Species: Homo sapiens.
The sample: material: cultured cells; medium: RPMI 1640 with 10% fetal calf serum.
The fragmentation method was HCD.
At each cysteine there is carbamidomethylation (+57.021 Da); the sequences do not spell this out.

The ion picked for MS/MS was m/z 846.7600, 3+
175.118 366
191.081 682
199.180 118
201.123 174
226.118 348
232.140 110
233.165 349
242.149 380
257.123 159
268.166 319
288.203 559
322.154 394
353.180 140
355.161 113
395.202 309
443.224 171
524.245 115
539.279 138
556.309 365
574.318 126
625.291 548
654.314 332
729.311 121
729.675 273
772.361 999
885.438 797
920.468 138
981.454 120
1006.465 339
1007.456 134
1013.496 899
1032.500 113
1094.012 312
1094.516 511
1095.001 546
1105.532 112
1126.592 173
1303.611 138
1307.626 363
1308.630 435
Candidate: LSQNIQEDDLQQLQLFTEYGR, probability 90%
Share of listed intensity explained: 45%
Taxon: Homo sapiens
Neutral mass: 2537.258 Da
Ion assignments: 175.118 [y1] | 201.123 [b2] | 232.140 [y2] | 242.149 [internal IQ] | 257.123 [internal QQ] | 395.202 [y3] | 443.224 [b4] | 524.245 [y4] | 539.279 [b5-NH3] | 556.309 [b5] | 625.291 [y5] | 772.361 [y6] | 885.438 [y7] | 1013.496 [y8] | 1105.532 [y18++] | 1126.592 [y9]